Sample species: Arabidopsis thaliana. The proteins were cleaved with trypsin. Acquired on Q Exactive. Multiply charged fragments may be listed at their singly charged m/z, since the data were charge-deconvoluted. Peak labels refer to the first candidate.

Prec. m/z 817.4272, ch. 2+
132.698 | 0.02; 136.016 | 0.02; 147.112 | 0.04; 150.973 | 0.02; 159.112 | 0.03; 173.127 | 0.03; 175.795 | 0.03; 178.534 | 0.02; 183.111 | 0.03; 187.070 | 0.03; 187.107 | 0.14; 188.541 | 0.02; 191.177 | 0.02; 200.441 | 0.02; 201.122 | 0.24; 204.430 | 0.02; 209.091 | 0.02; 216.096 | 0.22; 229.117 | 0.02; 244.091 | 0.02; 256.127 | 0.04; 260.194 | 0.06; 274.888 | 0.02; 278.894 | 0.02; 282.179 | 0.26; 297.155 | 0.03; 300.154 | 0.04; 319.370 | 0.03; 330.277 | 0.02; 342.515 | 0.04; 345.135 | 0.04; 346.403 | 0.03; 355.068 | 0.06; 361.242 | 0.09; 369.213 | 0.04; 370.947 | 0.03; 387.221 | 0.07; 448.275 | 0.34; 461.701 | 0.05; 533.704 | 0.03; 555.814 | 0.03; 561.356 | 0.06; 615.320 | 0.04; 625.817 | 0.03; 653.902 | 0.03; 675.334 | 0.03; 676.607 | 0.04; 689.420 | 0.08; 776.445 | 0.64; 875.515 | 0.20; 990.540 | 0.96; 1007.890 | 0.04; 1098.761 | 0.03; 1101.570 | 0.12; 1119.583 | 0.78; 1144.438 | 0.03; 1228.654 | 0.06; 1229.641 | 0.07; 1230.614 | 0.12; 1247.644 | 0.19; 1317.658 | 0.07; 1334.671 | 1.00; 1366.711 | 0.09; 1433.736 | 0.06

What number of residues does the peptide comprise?
Its length is 15 residues.

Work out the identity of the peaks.
- 147.11: y1
- 159.11: internal SV-CO
- 173.13: a2
- 183.11: b2-H2O
- 187.11: internal SV
- 201.12: b2
- 216.10: internal SQ
- 260.19: y2
- 282.18: b3-H2O
- 361.24: y3
- 369.21: b4-H2O
- 387.22: b4
- 448.28: y4
- 561.36: y5
- 615.32: y11-H2O²⁺
- 689.42: y6
- 776.45: y7
- 875.52: y8
- 990.54: y9
- 1101.57: y10-H2O
- 1119.58: y10
- 1229.64: y11-H2O
- 1230.61: y11-NH3
- 1247.64: y11
- 1334.67: y12
- 1433.74: y13

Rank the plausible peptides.
LSVSQEDVSQLSTLK [high, 90%]